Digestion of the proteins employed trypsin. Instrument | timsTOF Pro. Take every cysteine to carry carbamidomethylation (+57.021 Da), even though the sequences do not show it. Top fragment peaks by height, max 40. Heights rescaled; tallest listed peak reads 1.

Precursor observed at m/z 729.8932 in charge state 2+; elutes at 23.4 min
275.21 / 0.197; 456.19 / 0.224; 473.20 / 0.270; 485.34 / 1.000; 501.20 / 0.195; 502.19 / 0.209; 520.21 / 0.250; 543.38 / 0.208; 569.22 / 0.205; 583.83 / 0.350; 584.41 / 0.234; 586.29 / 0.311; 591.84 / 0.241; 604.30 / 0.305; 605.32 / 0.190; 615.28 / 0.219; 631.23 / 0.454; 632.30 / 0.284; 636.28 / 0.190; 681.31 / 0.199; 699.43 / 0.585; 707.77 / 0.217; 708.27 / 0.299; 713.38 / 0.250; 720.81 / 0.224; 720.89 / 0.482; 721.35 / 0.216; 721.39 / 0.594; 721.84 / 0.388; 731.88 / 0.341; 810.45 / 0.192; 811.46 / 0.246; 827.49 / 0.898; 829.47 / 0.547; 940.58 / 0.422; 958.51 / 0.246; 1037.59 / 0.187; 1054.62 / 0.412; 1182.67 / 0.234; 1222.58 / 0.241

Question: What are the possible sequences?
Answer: EFQNIQDVPLKK
Estimated confidence: 0.99

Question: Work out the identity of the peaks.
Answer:
  275.21 y2
  485.34 y4
  584.41 y5
  699.43 y6
  827.49 y7
  940.58 y8
  1054.62 y9
  1182.67 y10
  591.84 y10^2
  632.30 b5
  810.45 y7-NH3
  1037.59 y9-NH3
  501.20 b4-H2O
  502.19 b4-NH3
  604.30 a5
  720.89 precursor-H2O^2
  721.39 precursor-NH3^2